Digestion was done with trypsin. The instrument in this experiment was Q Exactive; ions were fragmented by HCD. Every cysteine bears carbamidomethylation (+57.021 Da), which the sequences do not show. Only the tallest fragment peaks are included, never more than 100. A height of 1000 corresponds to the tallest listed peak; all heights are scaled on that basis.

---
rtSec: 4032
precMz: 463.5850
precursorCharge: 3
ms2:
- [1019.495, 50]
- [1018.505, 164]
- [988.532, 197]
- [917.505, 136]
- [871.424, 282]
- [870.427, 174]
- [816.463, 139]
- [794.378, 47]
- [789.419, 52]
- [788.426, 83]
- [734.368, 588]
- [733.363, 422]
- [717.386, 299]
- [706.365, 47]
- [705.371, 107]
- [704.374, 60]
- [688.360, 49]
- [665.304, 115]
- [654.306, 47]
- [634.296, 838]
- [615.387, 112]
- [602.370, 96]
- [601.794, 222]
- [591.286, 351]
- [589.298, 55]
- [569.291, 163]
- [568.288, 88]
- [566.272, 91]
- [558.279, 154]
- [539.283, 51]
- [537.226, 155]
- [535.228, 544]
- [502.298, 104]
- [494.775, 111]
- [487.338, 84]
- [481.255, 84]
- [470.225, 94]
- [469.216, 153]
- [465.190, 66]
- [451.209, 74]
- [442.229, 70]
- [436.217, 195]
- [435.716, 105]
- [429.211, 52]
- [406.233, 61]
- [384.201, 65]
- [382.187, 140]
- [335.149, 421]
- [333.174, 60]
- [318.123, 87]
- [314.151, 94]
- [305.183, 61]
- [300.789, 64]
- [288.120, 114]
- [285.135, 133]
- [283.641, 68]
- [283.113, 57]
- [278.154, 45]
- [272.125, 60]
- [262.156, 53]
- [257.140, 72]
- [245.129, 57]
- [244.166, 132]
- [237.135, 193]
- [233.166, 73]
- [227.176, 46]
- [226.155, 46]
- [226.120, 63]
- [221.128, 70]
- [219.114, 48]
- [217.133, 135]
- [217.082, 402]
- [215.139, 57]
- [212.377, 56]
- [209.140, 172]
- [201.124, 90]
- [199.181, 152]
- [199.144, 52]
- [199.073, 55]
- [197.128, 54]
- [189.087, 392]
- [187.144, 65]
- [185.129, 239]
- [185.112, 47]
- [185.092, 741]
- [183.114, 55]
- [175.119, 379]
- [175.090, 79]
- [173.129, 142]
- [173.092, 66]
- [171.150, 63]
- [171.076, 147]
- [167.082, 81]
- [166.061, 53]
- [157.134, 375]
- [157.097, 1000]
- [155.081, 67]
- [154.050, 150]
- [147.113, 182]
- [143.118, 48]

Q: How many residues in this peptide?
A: Residues: 13.

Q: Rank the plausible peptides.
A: SEAIATVDDAIRK (confidence 0.99)

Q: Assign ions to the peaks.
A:
b_2: 217.082
a_2: 189.087
y_6: 717.386
y_9: 988.532
y_1: 147.113
y_7: 816.463
y_8: 917.505
y_4++: 244.166
b_3: 288.120
y_9++: 494.775
y_5: 602.370
y_4: 487.338
b_2-H2O: 199.073
Another precursor seems to contribute: SPSPFHVVAECR, 3+, precursor 462.56. Ions: y_1 175.119, b_2 185.092, b_3 272.125, y_2 335.149, y_4 535.228, y_5 634.296, y_6 733.363, y_7 870.427